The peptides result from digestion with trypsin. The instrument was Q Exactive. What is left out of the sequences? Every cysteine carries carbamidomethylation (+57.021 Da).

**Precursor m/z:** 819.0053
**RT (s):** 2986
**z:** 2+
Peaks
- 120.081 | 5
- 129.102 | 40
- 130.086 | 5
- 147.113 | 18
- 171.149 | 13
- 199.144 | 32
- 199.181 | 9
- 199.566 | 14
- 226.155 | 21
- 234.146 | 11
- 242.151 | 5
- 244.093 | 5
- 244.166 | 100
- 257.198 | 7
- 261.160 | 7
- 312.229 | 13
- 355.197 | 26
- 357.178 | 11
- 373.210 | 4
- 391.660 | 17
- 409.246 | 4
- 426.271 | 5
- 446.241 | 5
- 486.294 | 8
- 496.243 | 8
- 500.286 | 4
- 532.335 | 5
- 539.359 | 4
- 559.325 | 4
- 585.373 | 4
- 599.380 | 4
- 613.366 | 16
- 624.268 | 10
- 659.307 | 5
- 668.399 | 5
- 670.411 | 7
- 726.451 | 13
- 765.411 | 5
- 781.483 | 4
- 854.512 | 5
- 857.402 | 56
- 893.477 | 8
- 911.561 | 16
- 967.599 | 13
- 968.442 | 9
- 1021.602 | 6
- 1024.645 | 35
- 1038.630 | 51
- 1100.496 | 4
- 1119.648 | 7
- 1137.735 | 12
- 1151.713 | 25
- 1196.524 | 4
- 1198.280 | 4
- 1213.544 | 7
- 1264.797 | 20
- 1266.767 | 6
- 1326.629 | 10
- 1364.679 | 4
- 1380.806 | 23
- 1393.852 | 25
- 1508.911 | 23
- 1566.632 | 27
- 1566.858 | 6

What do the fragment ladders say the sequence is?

Given a precursor m/z of 819.0053 and a charge of 2+, the neutral mass equals 1635.996 Da.

From the C-terminus, the y series, with water plus one proton (19.018) as its origin:
y1 147.113: +128.095 = K
y2 244.166: +97.053 = P
y3 373.210: +129.044 = E
y4 486.294: +113.084 = L/I
y5 599.380: +113.086 = L/I
y6 670.411: +71.031 = A
y8 911.561: +241.150 = a gap (could be L/I + Q, in either order)
y9 1024.645: +113.084 = L/I
y10 1137.735: +113.090 = L/I
y11 1266.767: +129.032 = E
y12 1380.806: +114.039 = N
y13 1508.911: +128.105 = K
Going from the last y ion to the whole peptide (MH+): 128.09 = K

Reading from the N-terminal end, the b series starts at a proton (1.007):
b2 257.198: +256.191 = possibly K + K
b4 500.286: +243.088 = a gap (could be D + Q, or E + N, or G + W, in either order)
b5 613.366: +113.080 = L/I
b6 726.451: +113.085 = L/I
b7 854.512: +128.061 = Q
b8 967.599: +113.087 = L/I
b9 1038.630: +71.031 = A
b10 1151.713: +113.083 = L/I
b11 1264.797: +113.084 = L/I
b12 1393.852: +129.055 = E
Whole peptide (MH+, less water) minus the last b ion: 225.14 = a gap (could be K + P, in either order)

Sequence matched: KKNEILQLAILEPK (theoretical mass 1635.992 Da). These steps cannot tell L from I.

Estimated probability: 99%
Marked peaks: 129.102: y1-H2O, 130.086: y1-NH3, 147.113: y1, 226.155: y2-H2O, 242.151: internal-LQ, 244.093: internal-NE, 244.166: y2, 257.198: b2, 355.197: y3-H2O, 357.178: internal-NEI, 373.210: y3, 426.271: internal-LQLA, 486.294: y4, 500.286: b4, 585.373: a5, 599.380: y5, 613.366: b5, 670.411: y6, 726.451: b6, 854.512: b7, 911.561: y8, 967.599: b8, 1021.602: b9-NH3, 1024.645: y9, 1038.630: b9, 1137.735: y10, 1151.713: b10, 1264.797: b11, 1266.767: y11, 1380.806: y12, 1393.852: b12, 1508.911: y13
Likely co-fragmented peptide: VVIINNQPTYFDSK/2 at m/z 819.43, with 199.144: b2, 234.146: y2, 312.229: b3, 496.243: y4, 539.359: b5, 659.307: y5, 857.402: y7, 1213.544: y10, 1326.629: y11